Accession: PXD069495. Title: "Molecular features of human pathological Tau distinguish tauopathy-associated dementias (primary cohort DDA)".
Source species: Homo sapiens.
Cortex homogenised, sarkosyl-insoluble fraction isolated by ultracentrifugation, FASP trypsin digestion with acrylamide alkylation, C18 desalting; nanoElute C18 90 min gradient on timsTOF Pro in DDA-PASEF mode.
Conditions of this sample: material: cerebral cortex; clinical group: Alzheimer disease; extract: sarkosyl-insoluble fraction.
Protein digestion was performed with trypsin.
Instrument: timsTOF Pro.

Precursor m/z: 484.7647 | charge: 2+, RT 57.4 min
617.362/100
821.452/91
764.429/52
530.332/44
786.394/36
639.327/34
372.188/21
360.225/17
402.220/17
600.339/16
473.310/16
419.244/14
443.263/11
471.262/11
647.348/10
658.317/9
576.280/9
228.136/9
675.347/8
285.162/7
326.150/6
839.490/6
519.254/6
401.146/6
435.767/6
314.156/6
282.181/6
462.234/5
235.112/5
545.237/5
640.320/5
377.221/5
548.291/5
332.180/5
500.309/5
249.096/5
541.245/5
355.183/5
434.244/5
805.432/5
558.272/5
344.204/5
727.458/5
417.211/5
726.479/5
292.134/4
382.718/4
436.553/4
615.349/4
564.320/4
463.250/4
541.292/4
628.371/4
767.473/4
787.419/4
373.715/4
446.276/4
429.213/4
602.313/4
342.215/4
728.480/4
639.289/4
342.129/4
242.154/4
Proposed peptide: FGFSGLNVK (0.99)
Chemical formula: C46H69N11O12; Monoisotopic mass: 967.5127 Da; Precursor mass error: +2.2 ppm; Explained intensity: 53%; Bond coverage: 6 of 8; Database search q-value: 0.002; Organism: Homo sapiens; Observed mass: 967.515 Da; Order not shown by the fragments: N7-K9
Marked peaks:
228.14: int(LN)
342.22: y3-H2O
360.23: y3
372.19: int(SGLN)
373.72: y7-H2O++
382.72: y7++
402.22: y8-H2O++
473.31: y4
530.33: y5
600.34: y6-NH3
617.36: y6
764.43: y7
821.45: y8